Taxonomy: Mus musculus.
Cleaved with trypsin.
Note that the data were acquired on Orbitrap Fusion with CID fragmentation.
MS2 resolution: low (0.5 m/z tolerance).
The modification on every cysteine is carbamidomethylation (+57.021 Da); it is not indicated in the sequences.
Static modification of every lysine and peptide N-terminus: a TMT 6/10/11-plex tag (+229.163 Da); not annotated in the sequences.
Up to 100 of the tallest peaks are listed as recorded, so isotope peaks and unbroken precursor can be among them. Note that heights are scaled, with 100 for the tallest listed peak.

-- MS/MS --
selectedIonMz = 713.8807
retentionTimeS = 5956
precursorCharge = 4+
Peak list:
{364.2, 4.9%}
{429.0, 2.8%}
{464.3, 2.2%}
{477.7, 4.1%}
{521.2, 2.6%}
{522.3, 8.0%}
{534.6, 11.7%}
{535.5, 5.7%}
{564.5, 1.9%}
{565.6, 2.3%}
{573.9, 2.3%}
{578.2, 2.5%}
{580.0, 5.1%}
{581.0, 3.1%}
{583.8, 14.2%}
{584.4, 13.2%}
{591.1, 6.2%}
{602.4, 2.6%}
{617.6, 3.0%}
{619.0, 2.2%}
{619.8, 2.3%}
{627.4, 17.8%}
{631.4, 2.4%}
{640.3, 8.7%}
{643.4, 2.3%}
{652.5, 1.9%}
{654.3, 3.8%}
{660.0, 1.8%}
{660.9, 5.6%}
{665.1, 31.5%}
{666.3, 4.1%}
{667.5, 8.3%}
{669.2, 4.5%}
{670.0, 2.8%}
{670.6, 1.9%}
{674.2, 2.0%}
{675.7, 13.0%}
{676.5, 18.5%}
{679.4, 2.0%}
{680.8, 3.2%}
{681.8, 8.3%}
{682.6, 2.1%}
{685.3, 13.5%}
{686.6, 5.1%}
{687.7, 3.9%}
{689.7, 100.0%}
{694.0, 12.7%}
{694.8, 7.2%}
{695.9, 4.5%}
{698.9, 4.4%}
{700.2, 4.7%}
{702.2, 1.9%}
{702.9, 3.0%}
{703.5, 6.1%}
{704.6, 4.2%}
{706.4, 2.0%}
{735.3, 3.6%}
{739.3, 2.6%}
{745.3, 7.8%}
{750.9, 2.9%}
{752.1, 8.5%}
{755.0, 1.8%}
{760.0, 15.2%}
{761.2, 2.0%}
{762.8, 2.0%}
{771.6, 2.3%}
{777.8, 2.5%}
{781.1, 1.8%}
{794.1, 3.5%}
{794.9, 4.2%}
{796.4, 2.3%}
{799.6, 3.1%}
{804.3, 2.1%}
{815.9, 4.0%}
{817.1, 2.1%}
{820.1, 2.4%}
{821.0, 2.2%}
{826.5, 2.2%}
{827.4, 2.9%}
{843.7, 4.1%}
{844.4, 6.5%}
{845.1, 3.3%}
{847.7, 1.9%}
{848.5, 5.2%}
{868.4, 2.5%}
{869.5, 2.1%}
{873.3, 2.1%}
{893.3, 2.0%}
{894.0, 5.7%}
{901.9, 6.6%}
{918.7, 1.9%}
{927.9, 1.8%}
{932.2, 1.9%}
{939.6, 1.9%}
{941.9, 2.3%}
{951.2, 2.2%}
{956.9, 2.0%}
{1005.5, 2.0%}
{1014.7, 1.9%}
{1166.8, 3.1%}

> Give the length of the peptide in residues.
Number of residues: 22.

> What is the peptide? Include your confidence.
1) AKS(ph)ELVLAPAPAPAATHS(ph)PLHR [0.90]
2) AKS(ph)ELVLAPAPAPAAT(ph)HSPLHR [0.05]
Same sequence; the site is what is uncertain.

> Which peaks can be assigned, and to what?
y4 (522.3) | y6 (826.5) | y14++ (752.1) | b8-H3PO4++ (627.4) | b9-H3PO4++ (675.7) | b6++ or y10++ (583.8) | b7++ or b2-H2O (640.3) | precursor-H3PO4++++ (689.7)